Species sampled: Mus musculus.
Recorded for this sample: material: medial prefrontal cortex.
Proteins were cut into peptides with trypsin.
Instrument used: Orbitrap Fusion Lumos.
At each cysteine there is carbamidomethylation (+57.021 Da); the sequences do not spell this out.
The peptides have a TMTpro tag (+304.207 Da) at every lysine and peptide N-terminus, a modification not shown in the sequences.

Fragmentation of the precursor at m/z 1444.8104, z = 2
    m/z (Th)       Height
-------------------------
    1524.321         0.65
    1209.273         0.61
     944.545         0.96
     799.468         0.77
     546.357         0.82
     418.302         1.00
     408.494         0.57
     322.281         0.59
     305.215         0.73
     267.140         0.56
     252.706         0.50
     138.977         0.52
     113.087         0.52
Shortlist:
1) LQFHNVKPECLDAYNK, very likely, 90%
Mods: only the fixed ones
Chemical formula: C112[13C]21H209N27[15N]6O35S
Calculated mass: 2887.5836 Da
Cleavages seen: 4 of 15
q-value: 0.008
Protein: Protein NipSnap homolog 2 (Nipsnap2, O55126)
Residues: 71-86
Species: Mus musculus
Order not shown by the fragments: F3-N5, V6-D12, A13-K16
Peak labels: 799.468 -> y4; 418.302 -> b1; 546.357 -> b2; 944.545 -> b5; 305.215 -> tag ion